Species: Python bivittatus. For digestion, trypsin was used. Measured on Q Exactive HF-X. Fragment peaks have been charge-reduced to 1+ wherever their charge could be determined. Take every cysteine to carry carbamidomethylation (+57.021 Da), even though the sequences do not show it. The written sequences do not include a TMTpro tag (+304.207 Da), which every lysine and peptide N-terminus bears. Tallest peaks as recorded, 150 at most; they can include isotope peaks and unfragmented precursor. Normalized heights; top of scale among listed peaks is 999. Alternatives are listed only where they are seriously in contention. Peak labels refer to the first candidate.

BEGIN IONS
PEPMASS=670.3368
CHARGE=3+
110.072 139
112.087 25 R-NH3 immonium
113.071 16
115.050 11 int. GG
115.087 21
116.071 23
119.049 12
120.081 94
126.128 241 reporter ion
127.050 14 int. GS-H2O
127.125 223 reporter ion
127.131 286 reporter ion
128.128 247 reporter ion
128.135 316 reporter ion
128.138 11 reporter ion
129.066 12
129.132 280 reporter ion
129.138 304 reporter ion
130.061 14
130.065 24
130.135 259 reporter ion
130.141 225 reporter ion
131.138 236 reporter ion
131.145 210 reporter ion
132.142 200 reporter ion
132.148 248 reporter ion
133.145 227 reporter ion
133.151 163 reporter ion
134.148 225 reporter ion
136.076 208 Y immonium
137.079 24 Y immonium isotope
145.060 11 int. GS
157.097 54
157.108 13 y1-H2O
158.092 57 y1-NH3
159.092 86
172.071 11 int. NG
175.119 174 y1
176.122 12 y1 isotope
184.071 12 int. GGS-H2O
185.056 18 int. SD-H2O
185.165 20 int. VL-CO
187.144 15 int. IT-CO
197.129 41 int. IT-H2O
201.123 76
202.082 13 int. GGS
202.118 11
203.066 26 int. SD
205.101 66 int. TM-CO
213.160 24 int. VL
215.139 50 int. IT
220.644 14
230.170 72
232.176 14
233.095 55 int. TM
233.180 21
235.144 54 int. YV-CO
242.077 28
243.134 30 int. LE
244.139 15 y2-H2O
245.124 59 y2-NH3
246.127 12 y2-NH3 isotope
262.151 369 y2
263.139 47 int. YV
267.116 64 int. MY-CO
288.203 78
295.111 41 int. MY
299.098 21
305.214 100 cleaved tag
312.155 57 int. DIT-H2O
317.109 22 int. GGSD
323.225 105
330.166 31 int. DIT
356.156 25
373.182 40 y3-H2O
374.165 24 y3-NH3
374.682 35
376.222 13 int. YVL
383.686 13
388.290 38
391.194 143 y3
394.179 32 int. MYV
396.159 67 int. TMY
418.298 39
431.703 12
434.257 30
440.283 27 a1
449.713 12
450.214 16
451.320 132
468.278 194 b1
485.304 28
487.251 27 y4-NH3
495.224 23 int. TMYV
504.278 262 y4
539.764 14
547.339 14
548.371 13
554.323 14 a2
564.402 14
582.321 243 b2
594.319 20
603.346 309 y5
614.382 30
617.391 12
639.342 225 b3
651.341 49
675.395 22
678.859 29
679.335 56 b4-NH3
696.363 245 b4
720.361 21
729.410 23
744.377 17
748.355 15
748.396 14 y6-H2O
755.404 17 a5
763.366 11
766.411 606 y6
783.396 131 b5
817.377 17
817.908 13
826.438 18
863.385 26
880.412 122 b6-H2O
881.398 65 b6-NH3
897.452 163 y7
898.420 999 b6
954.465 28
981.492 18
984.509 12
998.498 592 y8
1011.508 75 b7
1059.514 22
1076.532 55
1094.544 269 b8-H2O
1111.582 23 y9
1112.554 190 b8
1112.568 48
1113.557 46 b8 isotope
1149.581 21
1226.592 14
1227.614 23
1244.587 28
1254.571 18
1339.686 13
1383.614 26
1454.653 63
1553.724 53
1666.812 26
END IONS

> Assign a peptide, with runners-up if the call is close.
YNGGSDITMYVLESR (prob. 99%)

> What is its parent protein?
Titin (TTN, A0A9F5I8Y1), residues 16037 to 16051.

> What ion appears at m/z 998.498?
Ion y8 is the peak at m/z 998.498: the last 8 residues (TMYVLESR), charge 1+.

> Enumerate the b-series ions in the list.
b1, b2, b3, b4, b5, b6, b7 and b8.